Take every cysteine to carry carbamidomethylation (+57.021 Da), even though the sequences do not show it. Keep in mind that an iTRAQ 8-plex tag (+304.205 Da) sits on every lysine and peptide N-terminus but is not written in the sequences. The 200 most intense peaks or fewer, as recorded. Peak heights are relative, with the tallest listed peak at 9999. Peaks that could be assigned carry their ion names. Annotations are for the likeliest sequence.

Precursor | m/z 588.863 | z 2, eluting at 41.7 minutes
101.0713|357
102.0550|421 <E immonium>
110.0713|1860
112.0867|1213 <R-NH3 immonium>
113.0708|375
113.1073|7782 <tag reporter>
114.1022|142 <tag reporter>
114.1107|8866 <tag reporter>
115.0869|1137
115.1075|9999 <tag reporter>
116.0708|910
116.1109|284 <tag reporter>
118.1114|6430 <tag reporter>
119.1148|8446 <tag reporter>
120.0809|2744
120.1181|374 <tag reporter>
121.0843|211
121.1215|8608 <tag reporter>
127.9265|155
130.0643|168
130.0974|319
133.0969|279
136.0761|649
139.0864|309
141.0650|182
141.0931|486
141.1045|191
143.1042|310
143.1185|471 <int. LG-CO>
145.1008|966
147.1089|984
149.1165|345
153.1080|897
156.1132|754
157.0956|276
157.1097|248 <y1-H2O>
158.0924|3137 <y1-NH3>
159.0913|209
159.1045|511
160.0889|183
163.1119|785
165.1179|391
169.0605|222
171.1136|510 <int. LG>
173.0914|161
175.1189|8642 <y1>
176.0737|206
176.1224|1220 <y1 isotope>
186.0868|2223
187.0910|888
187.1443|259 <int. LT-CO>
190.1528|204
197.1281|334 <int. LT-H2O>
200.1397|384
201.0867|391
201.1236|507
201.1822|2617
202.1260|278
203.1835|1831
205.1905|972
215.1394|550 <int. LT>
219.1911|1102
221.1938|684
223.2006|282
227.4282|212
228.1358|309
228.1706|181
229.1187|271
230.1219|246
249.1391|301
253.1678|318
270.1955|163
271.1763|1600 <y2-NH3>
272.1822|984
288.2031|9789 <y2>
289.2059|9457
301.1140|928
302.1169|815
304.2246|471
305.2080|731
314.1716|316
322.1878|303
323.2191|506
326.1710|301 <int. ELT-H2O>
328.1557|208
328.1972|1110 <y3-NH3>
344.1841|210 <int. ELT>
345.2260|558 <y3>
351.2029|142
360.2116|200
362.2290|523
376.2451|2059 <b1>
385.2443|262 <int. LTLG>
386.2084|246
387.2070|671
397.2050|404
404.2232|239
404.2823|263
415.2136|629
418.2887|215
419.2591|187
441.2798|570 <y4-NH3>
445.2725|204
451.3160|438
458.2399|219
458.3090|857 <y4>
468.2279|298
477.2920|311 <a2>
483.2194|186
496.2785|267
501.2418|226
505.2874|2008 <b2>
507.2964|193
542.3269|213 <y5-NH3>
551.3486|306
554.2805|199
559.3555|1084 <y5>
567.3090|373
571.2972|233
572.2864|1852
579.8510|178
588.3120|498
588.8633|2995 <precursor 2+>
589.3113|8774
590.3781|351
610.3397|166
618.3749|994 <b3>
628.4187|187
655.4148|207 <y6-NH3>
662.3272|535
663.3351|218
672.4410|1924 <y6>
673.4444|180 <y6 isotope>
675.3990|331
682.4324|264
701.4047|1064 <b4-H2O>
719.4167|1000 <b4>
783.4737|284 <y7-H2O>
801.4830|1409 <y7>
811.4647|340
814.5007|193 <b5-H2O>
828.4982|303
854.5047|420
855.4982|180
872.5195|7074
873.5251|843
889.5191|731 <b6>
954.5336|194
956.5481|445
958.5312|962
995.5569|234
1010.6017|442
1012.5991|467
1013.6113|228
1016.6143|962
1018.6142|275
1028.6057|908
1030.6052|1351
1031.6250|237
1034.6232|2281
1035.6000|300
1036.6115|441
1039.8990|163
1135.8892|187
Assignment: AELTLGLR - 0.99
Calculated mass: 1175.7181 Da
Bonds covered: 7 of 7
Measured neutral mass: 1175.711 Da

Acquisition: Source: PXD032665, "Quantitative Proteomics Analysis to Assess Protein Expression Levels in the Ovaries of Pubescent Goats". The sample is from Capra hircus. Experimental condition: strain: Anhui white goat; material: ovary; itraq mix: prepubertal and pubertal ovaries. Proteins were cut into peptides with trypsin. Spectra from Q Exactive HF.